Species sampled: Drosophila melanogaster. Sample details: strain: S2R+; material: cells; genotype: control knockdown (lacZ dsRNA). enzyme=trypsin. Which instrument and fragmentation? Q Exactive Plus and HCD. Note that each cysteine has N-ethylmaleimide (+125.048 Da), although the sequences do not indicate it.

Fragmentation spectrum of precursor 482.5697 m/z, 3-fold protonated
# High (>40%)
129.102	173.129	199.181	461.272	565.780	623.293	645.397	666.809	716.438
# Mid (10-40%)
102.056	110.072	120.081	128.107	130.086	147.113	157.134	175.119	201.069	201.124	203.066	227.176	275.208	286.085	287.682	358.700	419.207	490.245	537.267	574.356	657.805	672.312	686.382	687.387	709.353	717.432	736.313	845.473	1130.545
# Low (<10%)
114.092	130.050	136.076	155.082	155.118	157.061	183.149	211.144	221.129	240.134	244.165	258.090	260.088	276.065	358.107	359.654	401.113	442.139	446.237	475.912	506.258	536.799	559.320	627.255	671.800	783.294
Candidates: {"LSDGCEAAIGEKK": "confident"}
Mods: only the fixed ones | Chemical formula: C60H100N16O23S | Explained intensity: 61% | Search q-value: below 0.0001 | Protein match: FACT complex subunit spt16 (dre4, Q8IRG6) | Protein's organism: Drosophila melanogaster | Precursor neutral mass: 1444.687 Da | Order taken from the database: G10-E11
Peak assignments:
| m/z | ion |
|---|---|
| 102.056 | imm. E |
| 129.102 | y1-H2O+ |
| 130.086 | y1-NH3+ |
| 147.113 | y1+ |
| 173.129 | a2+ |
| 201.124 | b2+ |
| 203.066 | int(SD) |
| 258.090 | int(GC-CO) |
| 260.088 | int(SDG) |
| 275.208 | y2+ |
| 286.085 | int(GC) |
| 287.682 | y5++ |
| 358.107 | int(CE) |
| 401.113 | int(DGC) |
| 461.272 | y4+ |
| 537.267 | y9++ |
| 565.780 | y10++ |
| 574.356 | y5+ |
| 623.293 | y11++ |
| 645.397 | y6+ |
| 657.805 | y12-H2O++ |
| 666.809 | y12++ |
| 716.438 | y7+ |
| 783.294 | b7-H2O+ |
| 845.473 | y8+ |
| 1130.545 | y10+ |